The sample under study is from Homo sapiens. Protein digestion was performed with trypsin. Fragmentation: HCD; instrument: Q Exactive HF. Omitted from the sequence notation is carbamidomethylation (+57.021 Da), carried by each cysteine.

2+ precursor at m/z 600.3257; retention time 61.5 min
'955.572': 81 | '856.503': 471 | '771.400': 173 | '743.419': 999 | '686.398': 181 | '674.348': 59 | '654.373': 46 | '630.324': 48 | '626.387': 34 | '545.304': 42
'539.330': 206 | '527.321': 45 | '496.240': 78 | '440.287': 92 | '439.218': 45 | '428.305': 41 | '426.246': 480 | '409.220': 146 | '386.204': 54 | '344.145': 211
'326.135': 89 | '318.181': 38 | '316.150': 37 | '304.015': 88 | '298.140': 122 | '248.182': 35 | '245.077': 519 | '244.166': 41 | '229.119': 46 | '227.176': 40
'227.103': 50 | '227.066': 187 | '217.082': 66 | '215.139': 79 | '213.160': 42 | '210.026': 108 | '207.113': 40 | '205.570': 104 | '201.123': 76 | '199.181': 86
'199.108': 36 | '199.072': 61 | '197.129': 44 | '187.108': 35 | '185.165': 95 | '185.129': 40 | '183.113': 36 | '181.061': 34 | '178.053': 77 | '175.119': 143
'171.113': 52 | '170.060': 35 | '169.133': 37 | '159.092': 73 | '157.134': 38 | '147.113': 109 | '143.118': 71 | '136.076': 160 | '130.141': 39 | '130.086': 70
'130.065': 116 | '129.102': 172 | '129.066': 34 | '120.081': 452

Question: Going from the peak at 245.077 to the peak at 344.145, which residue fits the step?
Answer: For a gap of 99.068, the match is valine (V), with residue mass 99.068.

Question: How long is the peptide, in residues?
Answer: 11 residues.

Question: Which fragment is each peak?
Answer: 175.119 -> y1 +R; 426.246 -> y4 +PGP; 539.330 -> y5 +L; 686.398 -> y6 +F; 743.419 -> y7 +G; 856.503 -> y8 +L; 955.572 -> y9 +V; 245.077 -> b2 +ED; 344.145 -> b3 +V; 409.220 -> y4-NH3; 227.066 -> b2-H2O; 326.135 -> b3-H2O; 439.218 -> b4-H2O; 496.240 -> b5-H2O; 217.082 -> a2; 316.150 -> a3; 143.118 -> int LG-CO; 171.113 -> int LG; 185.165 -> int VL-CO; 213.160 -> int VL; 318.181 -> int LGF; 120.081 -> F immonium

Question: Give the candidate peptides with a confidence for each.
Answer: EDVLGFLPGPR - firm, 99%

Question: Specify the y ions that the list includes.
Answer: y1, y4, y5, y6, y7, y8 and y9.

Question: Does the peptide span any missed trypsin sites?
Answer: No site was missed.

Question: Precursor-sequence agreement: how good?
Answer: That is an error of +1.9 ppm, since the calculated m/z is 600.3246.

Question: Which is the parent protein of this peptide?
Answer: Paralemmin-3 (PALM3, A6NDB9), residues 161 to 171.